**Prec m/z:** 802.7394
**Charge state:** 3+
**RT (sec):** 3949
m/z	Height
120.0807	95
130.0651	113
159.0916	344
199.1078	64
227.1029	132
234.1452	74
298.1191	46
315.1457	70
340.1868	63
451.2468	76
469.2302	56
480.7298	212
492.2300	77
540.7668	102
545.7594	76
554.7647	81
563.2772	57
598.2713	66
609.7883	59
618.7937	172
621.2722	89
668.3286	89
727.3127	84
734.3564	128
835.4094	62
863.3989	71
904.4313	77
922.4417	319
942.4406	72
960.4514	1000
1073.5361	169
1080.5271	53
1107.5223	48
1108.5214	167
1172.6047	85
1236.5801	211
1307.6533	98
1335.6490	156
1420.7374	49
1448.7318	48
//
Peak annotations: 120.0807 F immonium, 159.0916 W immonium, 234.1452 y2, 1073.5361 b9
What it could be: {"VYQAHIPTYPSGHWLFGFASK": "60%", "anything else": "40%"}

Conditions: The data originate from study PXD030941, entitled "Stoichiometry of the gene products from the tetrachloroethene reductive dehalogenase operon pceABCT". organism=Dehalobacter restrictus. The sample was digested using trypsin. MS/MS on Orbitrap Exploris 480, fragmentation by HCD.